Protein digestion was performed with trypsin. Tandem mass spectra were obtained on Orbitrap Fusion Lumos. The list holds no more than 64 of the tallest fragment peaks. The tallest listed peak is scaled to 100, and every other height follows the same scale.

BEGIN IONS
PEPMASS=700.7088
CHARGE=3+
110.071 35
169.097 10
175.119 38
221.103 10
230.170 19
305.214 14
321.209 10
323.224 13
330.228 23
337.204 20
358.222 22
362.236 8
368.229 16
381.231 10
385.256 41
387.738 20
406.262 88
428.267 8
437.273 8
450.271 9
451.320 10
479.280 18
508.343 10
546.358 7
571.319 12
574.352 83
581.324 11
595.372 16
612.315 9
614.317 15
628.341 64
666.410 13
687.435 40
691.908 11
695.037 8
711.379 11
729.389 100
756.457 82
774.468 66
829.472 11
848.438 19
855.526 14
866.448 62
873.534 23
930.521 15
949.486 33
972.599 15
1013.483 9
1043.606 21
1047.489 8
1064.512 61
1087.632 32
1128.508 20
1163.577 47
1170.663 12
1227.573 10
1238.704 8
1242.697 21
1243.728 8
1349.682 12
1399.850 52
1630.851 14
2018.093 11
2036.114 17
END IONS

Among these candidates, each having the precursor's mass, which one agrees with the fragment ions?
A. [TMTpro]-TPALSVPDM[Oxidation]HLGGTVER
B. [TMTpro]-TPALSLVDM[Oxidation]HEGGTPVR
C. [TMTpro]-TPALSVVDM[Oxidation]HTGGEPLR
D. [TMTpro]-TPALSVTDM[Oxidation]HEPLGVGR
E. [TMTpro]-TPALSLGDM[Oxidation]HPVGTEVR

Candidate C.

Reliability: 0.99
Ion assignments:
y1: 175.119
y3: 385.256
y5: 571.319
y6: 628.341
y7: 729.389
y8: 866.448
y9: 1013.483
y10: 1128.508
y11: 1227.573
b1: 406.262
b3: 574.352
b4: 687.435
b5: 774.468
b6: 873.534
b7: 972.599
b8: 1087.632
y3-NH3: 368.229
y7-H2O: 711.379
y8-H2O: 848.438
y9-CH4SO: 949.486
y10-CH4SO: 1064.512
y11-CH4SO: 1163.577
y13-CH4SO: 1349.682
y16-CH4SO: 1630.851
b5-H2O: 756.457
b6-H2O: 855.526
b9-CH4SO: 1170.663
a3: 546.358
precursor-NH3^3+: 695.037
internal PA: 169.097
H immonium: 110.071
intact tag: 305.214